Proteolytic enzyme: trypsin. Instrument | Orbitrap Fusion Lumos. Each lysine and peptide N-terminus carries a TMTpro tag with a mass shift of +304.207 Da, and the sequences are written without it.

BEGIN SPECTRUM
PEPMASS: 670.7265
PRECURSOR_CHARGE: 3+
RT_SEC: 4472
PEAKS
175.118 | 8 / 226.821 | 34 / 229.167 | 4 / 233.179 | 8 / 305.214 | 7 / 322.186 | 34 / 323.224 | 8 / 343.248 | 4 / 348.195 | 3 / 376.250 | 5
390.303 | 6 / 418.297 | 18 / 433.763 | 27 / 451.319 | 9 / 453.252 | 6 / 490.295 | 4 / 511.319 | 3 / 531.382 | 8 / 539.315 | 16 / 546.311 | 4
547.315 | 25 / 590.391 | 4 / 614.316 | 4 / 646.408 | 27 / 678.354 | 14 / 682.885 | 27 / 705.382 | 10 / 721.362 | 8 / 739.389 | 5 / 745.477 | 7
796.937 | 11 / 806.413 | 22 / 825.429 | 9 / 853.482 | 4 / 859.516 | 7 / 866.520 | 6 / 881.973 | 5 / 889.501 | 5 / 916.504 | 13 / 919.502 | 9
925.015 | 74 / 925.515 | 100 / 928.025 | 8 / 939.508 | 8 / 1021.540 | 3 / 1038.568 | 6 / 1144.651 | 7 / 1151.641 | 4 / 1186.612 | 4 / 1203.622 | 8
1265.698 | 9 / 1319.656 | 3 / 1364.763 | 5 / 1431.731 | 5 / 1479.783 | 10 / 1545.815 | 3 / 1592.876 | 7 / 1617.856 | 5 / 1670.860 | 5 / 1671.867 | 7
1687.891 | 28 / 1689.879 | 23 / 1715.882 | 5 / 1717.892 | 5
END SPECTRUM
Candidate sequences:
1) LIDVNLGDMQKR, probability 99%
PTMs: only the fixed ones
Formula: C75[13C]14H154N20[15N]4O25S
Calculated monoisotopic mass: 2009.1589 Da
Precursor mass error: -0.6 ppm
Matched intensity: 27%
Precursor neutral mass: 2009.158 Da
Order not shown by the fragments: G7-D8, M9-K11
Peak assignments: y1 175.118, intact tag 305.214, a1 390.303, b1 418.297, y4^2 433.763, b2 531.382, y2-NH3 590.391, b3 646.408, y9^2 682.885, b4 745.477, y11^2 796.937, b5 859.516, y4 866.520, y6-NH3 1021.540, y6 1038.568, b8 1144.651, y7 1151.641, y8 1265.698, y9 1364.763, y10 1479.783, y11 1592.876